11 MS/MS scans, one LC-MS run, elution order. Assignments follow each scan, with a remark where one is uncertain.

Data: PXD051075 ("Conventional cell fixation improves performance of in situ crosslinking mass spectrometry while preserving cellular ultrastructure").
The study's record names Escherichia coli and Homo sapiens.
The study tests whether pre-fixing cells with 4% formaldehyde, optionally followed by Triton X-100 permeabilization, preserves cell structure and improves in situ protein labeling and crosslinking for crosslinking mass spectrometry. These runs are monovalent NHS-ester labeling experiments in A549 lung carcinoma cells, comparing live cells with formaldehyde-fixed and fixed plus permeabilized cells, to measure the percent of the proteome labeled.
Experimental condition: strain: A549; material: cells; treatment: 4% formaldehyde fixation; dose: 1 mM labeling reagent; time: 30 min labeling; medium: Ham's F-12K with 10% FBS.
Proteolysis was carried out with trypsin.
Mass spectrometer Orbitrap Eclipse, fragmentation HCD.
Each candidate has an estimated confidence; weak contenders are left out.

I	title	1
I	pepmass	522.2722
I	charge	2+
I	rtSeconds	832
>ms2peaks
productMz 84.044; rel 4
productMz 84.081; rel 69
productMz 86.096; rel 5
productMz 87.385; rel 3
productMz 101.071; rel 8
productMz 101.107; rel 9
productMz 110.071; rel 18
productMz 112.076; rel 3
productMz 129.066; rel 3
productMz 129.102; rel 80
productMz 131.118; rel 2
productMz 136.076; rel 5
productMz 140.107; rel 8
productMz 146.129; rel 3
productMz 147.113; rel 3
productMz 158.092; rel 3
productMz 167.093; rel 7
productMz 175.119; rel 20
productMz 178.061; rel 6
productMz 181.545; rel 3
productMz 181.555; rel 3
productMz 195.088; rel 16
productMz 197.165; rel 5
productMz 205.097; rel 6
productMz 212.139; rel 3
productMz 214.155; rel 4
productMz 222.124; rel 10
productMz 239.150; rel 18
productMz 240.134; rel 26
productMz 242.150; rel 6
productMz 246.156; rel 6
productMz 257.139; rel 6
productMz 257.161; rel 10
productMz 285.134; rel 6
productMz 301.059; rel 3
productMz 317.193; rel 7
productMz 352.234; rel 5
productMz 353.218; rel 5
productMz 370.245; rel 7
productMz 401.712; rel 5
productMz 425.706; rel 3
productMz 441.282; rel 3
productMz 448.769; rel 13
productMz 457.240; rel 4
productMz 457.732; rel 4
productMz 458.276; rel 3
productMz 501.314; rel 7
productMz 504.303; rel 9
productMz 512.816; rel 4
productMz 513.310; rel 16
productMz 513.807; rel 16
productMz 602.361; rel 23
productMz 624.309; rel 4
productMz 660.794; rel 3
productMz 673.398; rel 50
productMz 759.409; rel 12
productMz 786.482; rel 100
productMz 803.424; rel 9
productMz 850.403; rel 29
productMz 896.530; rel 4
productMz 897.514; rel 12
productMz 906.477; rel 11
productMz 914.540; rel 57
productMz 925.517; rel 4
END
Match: HFNK(prop)TGQR, 30%; something else, 70%
Labelled peaks: 84.04 [immonium Q-NH3] | 101.07 [immonium Q] | 110.07 [immonium H] | 158.09 [y1-NH3] | 175.12 [y1] | 222.12 [y4-H2O++] | 257.14 [a2] | 285.13 [b2] | 759.41 [y6] | 906.48 [y7]

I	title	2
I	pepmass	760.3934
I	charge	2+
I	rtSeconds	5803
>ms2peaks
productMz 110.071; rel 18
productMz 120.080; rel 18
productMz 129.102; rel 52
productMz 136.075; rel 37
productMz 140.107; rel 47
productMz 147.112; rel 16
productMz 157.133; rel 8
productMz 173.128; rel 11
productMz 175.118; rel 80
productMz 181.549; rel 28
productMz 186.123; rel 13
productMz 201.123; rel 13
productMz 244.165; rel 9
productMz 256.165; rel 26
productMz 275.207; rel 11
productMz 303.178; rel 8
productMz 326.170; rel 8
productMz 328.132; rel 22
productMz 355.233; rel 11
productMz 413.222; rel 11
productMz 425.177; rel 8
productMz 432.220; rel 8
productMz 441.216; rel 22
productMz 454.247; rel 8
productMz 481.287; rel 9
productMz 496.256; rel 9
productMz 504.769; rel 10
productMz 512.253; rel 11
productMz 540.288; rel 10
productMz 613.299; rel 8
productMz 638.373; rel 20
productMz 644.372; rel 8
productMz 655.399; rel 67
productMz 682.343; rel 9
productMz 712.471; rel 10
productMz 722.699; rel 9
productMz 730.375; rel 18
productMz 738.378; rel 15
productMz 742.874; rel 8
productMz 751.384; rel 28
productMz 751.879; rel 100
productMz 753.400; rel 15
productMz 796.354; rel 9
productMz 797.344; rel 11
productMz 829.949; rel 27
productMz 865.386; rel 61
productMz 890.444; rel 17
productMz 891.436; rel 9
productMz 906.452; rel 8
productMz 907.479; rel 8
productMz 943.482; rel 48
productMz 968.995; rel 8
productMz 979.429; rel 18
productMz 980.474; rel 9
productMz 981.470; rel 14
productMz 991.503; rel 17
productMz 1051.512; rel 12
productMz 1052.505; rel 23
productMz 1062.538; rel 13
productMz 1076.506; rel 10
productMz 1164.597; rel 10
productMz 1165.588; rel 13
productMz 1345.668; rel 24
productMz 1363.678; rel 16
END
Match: C(pyrocam)LALATHDNPLRR, 70%; something else, 30%
Labelled peaks: 110.07 [immonium H] | 175.12 [y1] | 256.17 [internal-ALA] | 328.13 [b3] | 413.22 [a4] | 425.18 [internal-ATHD] | 441.22 [b4] | 454.25 [y7++] | 481.29 [internal-NPLR] | 496.26 [y8-NH3++] | 504.77 [y8++] | 512.25 [b5] | 540.29 [y9++] | 613.30 [b6] | 638.37 [y5-NH3] | 655.40 [y5] | 751.38 [precursor-H2O++] | 751.88 [precursor-NH3++] | 753.40 [y6-NH3] | 865.39 [b8] | 907.48 [y7] | 979.43 [b9] | 991.50 [y8-NH3] | 1062.54 [y9-NH3] | 1345.67 [b12]

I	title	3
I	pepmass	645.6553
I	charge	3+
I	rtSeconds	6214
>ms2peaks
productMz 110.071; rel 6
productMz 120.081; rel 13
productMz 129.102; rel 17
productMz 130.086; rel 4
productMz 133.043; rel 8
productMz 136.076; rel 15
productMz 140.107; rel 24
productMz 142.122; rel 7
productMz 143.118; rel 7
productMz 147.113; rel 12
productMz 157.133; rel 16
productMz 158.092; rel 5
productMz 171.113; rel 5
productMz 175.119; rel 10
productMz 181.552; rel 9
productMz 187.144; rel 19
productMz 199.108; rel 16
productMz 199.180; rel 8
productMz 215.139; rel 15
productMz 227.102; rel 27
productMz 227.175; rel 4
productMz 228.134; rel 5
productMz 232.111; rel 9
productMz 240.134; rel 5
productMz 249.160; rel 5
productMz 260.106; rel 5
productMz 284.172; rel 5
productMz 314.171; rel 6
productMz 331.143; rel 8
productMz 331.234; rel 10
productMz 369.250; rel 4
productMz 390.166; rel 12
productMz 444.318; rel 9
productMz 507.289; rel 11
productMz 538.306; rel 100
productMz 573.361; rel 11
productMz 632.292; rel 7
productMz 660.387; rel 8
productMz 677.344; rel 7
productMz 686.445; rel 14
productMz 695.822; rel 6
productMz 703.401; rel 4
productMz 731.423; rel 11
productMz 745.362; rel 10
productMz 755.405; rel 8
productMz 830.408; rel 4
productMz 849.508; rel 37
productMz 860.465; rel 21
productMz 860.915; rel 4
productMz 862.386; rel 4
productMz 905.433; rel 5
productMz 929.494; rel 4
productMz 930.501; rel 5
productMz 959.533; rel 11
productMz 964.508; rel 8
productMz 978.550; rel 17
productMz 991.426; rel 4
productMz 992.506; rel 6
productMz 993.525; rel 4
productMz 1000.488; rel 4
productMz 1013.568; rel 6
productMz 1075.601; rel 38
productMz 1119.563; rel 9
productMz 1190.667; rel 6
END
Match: AIK(prop)EMGFTNMTEIQHK picked at isotope +1, 40%; something else, 60%
Labelled peaks: 110.07 [immonium H] | 120.08 [immonium F] | 129.10 [y1-H2O] | 130.09 [y1-NH3] | 147.11 [y1] | 157.13 [a2] | 284.17 [y2] | 369.25 [b3] | 632.29 [b11-NH3++] | 755.41 [y6] | 1000.49 [y8]

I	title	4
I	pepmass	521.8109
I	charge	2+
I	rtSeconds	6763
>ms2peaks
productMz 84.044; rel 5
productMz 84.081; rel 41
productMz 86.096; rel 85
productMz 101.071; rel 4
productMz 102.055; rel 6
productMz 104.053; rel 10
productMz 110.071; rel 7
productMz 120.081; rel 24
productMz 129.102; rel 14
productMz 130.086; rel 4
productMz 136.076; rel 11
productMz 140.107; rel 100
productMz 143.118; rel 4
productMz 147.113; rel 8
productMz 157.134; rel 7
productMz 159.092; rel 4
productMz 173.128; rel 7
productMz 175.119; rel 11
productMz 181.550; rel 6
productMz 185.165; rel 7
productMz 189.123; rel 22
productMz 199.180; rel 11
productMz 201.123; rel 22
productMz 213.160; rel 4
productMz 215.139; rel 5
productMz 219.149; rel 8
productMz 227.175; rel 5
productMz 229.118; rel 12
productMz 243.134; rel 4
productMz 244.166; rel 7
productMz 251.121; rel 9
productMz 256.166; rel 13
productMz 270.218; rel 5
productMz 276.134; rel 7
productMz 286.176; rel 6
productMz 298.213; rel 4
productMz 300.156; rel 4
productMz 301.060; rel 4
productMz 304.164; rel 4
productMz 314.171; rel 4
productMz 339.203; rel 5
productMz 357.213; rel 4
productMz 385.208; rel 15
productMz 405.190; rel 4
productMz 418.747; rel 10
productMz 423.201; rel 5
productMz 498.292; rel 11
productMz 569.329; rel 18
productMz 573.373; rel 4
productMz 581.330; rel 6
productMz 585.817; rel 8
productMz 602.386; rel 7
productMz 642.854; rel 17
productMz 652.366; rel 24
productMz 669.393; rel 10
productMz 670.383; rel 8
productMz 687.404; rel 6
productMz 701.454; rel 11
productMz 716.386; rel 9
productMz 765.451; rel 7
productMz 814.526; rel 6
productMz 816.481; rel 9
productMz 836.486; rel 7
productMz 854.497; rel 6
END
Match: AK(prop)ELATK(prop)LG, 85%; something else, 15%
Labelled peaks: 84.04 [immonium E-H2O] | 86.10 [immonium L/I] | 102.06 [immonium E] | 189.12 [y2] | 256.17 [b2] | 286.18 [internal-LAT] | 314.17 [internal-ELA] | 357.21 [a3] | 385.21 [b3] | 418.75 [b7-H2O++] | 498.29 [b4] | 569.33 [b5] | 652.37 [b6-H2O] | 670.38 [b6] | 836.49 [b7-H2O] | 854.50 [b7]

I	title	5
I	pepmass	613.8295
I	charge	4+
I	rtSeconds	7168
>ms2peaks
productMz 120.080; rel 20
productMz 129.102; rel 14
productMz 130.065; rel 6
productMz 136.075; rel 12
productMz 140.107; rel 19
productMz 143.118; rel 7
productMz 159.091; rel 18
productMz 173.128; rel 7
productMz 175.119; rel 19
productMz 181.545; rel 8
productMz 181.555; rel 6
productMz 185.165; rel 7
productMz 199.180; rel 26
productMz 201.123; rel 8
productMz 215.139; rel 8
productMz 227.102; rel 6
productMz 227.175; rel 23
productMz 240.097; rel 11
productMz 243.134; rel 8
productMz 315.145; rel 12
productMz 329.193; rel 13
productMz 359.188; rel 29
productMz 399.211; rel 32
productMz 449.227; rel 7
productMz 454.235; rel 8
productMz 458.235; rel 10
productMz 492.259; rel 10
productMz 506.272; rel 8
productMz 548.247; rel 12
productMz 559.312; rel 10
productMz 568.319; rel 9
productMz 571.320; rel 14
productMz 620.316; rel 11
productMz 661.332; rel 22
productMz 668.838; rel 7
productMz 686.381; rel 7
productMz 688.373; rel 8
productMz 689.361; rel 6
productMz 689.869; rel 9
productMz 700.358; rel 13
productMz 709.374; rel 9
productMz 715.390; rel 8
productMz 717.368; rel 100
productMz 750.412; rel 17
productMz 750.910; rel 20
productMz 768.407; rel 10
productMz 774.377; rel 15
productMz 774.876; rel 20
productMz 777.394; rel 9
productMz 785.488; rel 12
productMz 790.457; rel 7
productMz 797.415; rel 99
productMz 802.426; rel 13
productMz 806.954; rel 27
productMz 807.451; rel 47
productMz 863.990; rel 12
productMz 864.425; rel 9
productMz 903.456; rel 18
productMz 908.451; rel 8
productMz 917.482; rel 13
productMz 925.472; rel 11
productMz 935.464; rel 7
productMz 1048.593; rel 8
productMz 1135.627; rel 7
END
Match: KPVK(prop)HTAMVSWGGVSIPNSPFR picked at isotope +1, 35%; K(prop)PVKHTAMVSWGGVSIPNSPFR picked at isotope +1, 5%; something else, 60%
Labelled peaks, assuming the first: 120.08 [immonium F] | 159.09 [immonium W] | 175.12 [y1] | 359.19 [y6++] | 506.27 [y4] | 559.31 [b10-H2O++] | 568.32 [b10++] | 620.32 [y5] | 689.87 [b12++] | 709.37 [b13-H2O++] | 717.37 [y6] | 802.43 [b15-H2O++] | 903.46 [y17++] | 917.48 [y8] | 1048.59 [b9] | 1135.63 [b10]

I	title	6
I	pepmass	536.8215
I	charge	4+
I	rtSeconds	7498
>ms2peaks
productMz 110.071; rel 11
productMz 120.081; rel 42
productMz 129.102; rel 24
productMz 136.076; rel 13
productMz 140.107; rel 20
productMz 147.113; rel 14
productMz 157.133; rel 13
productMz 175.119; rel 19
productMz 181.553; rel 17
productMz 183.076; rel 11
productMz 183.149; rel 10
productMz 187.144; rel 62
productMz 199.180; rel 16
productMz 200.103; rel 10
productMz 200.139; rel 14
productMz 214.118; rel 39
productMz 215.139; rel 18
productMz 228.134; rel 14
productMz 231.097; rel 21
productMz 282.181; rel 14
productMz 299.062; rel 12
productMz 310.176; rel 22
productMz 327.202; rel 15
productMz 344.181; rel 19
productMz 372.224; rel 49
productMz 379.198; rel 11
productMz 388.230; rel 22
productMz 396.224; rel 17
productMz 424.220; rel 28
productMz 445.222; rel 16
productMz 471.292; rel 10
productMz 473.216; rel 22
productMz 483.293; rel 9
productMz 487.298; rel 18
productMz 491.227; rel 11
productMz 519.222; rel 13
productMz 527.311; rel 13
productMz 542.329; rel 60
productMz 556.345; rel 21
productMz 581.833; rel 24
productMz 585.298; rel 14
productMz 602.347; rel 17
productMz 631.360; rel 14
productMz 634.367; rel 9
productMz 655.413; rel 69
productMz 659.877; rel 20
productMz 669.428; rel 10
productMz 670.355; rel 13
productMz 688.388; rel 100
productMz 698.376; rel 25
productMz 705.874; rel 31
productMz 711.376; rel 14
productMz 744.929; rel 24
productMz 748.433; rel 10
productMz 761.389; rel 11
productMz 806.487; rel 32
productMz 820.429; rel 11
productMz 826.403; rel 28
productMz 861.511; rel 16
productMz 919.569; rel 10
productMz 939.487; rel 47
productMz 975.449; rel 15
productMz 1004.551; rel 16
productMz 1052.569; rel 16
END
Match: SKLAAAILGGVDQIHIK(prop)PGAK picked at isotope +1, 90%
Labelled peaks: 110.07 [immonium H] | 129.10 [y1-H2O] | 147.11 [y1] | 200.14 [y2-H2O] | 214.12 [internal-AAA] | 228.13 [internal-LGG] | 327.20 [internal-LAAA] | 372.22 [y4] | 471.29 [b5] | 542.33 [b6] | 556.35 [y5] | 581.83 [y10++] | 631.36 [y11++] | 655.41 [b7] | 659.88 [y12++] | 669.43 [y6] | 688.39 [y13++] | 744.93 [y14++] | 806.49 [y7] | 919.57 [y8]

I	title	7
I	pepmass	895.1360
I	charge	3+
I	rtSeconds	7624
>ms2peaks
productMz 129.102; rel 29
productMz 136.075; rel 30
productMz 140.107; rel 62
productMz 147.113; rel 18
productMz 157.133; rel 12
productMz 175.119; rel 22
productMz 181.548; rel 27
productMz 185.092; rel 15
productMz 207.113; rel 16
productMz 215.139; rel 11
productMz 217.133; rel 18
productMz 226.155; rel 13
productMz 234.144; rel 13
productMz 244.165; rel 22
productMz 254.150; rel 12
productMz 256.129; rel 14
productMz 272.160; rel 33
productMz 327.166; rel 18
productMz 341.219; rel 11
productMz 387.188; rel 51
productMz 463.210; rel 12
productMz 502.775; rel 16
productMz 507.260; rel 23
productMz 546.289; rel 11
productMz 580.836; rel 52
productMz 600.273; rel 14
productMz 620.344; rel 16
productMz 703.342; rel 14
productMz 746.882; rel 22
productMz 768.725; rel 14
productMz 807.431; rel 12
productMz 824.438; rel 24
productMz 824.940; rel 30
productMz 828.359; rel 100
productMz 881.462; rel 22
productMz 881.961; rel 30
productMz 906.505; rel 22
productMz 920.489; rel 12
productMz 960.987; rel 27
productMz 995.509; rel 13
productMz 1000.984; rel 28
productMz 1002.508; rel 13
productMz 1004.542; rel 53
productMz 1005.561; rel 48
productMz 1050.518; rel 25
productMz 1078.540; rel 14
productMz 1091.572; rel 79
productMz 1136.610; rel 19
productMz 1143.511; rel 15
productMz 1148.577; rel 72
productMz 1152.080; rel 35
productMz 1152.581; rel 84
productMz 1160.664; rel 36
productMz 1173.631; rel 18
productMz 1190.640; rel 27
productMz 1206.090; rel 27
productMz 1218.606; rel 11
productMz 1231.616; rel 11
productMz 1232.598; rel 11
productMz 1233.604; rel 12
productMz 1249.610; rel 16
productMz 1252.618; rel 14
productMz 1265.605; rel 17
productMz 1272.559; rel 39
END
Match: IDSK(prop)LGHVVMGNNAVSPYQQVIEK picked at isotope +1, 40%; something else, 60%
Labelled peaks: 129.10 [y1-H2O] | 136.08 [immonium Y] | 147.11 [y1] | 341.22 [internal-QVI] | 387.19 [internal-DSK(prop)] | 502.78 [y8++] | 546.29 [y9++] | 746.88 [b14++] | 807.43 [b7] | 906.51 [b8] | 960.99 [b18-H2O++] | 1004.54 [y8] | 1091.57 [y9] | 1136.61 [b10] | 1190.64 [y10]

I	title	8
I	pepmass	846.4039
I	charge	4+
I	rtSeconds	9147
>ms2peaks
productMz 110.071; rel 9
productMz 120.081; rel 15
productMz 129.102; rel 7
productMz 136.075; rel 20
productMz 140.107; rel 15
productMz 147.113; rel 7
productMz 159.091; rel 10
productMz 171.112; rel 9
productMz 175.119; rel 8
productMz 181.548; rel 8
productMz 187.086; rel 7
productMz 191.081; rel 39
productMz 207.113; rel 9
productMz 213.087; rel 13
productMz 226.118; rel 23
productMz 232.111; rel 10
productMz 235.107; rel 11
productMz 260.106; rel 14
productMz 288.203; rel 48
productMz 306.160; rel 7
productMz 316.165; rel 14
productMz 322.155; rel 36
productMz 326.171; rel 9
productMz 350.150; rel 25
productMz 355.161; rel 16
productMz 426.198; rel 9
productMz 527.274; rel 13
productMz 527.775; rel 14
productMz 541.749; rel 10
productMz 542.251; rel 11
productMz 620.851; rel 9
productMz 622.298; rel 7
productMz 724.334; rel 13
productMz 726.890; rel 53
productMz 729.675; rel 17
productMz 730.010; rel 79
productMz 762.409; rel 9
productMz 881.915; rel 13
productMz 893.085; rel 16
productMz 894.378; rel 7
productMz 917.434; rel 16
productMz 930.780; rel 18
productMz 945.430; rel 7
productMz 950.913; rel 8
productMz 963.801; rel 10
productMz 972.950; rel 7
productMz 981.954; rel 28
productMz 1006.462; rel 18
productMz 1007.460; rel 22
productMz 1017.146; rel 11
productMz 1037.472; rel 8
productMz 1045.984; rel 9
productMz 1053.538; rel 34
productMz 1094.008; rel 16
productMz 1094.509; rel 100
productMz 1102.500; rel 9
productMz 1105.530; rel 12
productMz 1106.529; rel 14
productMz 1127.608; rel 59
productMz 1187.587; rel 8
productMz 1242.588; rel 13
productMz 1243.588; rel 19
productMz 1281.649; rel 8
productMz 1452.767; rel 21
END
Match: FSVC(cam)VLGDQQHC(cam)DEAK(prop)AVDIPHMDIEALK picked at isotope +1, 40%; something else, 60%
Labelled peaks: 110.07 [immonium H] | 120.08 [immonium F] | 129.10 [y1-H2O] | 147.11 [y1] | 207.11 [a2] | 235.11 [b2] | 316.17 [b3-H2O] | 527.27 [y9++] | 527.78 [y9++ M+1] | 1006.46 [b9] | 1007.46 [b9 M+1] | 1053.54 [y9] | 1243.59 [y21-H2O++] | 1281.65 [y11]

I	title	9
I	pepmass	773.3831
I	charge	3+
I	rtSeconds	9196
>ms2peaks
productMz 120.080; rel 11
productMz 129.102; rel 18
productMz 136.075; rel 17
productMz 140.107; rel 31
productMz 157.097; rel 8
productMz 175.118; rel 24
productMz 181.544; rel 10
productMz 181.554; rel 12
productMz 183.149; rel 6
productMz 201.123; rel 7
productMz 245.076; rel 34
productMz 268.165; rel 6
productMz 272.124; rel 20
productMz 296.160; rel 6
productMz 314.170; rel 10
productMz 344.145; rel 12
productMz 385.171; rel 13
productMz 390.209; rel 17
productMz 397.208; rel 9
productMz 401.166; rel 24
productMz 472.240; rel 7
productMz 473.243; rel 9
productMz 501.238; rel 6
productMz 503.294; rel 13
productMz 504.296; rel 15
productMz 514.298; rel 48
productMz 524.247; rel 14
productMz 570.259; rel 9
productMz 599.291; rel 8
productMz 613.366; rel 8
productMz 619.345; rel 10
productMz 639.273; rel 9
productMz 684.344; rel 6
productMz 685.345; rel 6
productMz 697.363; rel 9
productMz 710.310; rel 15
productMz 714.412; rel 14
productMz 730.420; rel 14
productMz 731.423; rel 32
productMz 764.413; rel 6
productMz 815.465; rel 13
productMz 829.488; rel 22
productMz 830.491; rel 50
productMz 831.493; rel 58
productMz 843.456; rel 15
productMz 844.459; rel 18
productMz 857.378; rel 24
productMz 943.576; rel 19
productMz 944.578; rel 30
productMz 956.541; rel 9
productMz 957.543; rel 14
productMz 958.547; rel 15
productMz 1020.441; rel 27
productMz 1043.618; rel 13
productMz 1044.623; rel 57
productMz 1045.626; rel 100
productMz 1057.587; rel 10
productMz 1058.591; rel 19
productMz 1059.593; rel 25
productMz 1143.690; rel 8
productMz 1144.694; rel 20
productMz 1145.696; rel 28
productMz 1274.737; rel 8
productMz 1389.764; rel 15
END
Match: VTYK(prop)APVPTGEVYFADSFDR, 35%; something else, 65%
Labelled peaks: 120.08 [immonium F] | 136.08 [immonium Y] | 175.12 [y1] | 201.12 [b2] | 524.25 [y4] | 619.35 [b5] | 639.27 [y5] | 710.31 [y6] | 815.47 [b7] | 857.38 [y7] | 1020.44 [y8]

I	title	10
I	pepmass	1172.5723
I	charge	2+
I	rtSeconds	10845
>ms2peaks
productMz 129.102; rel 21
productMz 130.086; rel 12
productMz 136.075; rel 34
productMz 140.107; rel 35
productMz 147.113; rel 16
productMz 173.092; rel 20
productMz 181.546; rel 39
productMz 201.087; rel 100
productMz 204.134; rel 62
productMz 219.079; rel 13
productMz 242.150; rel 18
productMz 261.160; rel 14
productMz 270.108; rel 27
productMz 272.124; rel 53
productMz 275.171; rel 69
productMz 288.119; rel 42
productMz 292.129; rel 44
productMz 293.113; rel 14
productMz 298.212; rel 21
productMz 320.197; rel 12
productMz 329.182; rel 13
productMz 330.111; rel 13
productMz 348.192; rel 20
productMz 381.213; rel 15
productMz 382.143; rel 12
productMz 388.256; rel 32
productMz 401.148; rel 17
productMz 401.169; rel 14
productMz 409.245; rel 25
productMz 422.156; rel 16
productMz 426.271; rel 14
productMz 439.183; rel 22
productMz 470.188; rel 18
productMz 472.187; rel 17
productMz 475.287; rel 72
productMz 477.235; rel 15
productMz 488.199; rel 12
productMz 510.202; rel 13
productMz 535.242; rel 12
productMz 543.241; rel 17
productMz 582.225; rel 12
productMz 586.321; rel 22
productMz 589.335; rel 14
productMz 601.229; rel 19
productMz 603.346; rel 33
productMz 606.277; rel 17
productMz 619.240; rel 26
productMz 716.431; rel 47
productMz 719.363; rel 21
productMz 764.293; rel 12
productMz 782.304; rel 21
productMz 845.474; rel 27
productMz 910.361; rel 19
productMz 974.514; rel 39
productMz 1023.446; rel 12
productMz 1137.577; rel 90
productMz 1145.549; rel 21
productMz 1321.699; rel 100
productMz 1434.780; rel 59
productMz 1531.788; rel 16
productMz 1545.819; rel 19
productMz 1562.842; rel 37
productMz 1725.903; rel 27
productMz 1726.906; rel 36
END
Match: AEAESMYQIK(prop)YEELQSLAGK, 90%
Labelled peaks: 129.10 [y1-H2O] | 130.09 [y1-NH3] | 136.08 [immonium Y] | 147.11 [y1] | 173.09 [a2] | 201.09 [b2] | 204.13 [y2] | 219.08 [internal-SM] | 242.15 [internal-QI] | 270.11 [internal-AES-H2O] | 272.12 [b3] | 275.17 [y3] | 288.12 [internal-AES] | 292.13 [internal-YQ] | 293.11 [internal-YE] | 298.21 [internal-IK(prop)] | 320.20 [internal-K(prop)Y-CO] | 329.18 [internal-LQS] | 348.19 [internal-K(prop)Y] | 382.14 [internal-SMY] | 388.26 [y4] | 401.17 [b4] | 422.16 [internal-YEE] | 426.27 [internal-QIK(prop)] | 470.19 [b5-H2O] | 475.29 [y5] | 477.24 [internal-K(prop)YE] | 488.20 [b5] | 510.20 [internal-SMYQ] | 535.24 [internal-YEEL] | 586.32 [y6-NH3] | 589.34 [internal-YQIK(prop)] | 601.23 [b6-H2O] | 603.35 [y6] | 606.28 [internal-K(prop)YEE] | 619.24 [b6] | 716.43 [y7] | 764.29 [b7-H2O] | 782.30 [b7] | 845.47 [y8] | 910.36 [b8] | 974.51 [y9] | 1023.45 [b9] | 1137.58 [y10] | 1321.70 [y11] | 1434.78 [y12] | 1545.82 [y13-NH3] | 1562.84 [y13] | 1725.90 [y14] | 1726.91 [y14 M+1]

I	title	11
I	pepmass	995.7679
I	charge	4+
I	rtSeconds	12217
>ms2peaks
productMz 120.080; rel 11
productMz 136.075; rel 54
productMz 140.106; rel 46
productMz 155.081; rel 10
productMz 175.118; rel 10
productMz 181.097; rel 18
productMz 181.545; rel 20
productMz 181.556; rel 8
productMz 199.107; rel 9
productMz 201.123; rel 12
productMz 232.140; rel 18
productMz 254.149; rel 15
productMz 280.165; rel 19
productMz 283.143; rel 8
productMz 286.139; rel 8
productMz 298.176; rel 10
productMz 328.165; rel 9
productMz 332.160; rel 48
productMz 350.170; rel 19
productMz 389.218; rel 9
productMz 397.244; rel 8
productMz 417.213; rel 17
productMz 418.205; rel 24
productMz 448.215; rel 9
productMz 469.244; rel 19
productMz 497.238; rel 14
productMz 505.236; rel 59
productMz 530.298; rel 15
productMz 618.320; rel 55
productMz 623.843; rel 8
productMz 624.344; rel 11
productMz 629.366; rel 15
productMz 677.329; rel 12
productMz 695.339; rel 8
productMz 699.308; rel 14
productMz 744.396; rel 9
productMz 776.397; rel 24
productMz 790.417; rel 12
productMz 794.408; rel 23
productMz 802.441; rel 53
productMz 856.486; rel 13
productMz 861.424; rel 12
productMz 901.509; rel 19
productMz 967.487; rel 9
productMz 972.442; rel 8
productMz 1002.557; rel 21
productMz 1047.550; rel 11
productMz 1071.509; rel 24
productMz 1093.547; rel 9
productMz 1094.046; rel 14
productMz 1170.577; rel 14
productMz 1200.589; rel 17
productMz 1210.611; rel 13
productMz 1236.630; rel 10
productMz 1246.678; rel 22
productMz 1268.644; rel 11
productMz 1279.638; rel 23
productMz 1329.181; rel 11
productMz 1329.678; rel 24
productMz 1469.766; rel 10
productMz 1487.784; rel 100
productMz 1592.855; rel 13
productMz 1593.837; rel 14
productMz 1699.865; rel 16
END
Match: VSYFPTVPGVYIVSTK(prop)FADEHVPGSPFTVK(prop)ISGEGR, 90%
Labelled peaks: 120.08 [immonium F] | 136.08 [immonium Y] | 155.08 [internal-PG] | 175.12 [y1] | 181.10 [y3++] | 199.11 [internal-PT] | 201.12 [internal-TV] | 232.14 [y2] | 254.15 [internal-VPG] | 280.17 [internal-PTV-H2O] | 298.18 [internal-PTV] | 332.16 [b3-H2O] | 350.17 [b3] | 417.21 [internal-PGVY] | 418.21 [y4] | 469.24 [a4] | 497.24 [b4] | 505.24 [y5] | 530.30 [internal-PGVYI] | 618.32 [y6] | 623.84 [y11++] | 624.34 [y11++ M+1] | 629.37 [internal-PFTVK(prop)] | 677.33 [b6-H2O] | 695.34 [b6] | 744.40 [y14++] | 776.40 [b7-H2O] | 794.41 [b7] | 802.44 [y7] | 901.51 [y8] | 1002.56 [y9] | 1047.55 [b10] | 1093.55 [y20++] | 1094.05 [y20++ M+1] | 1210.61 [b11] | 1246.68 [y11] | 1279.64 [y23++] | 1329.18 [y24++] | 1329.68 [y24++ M+1] | 1469.77 [y14-H2O] | 1487.78 [y14] | 1593.84 [y29++]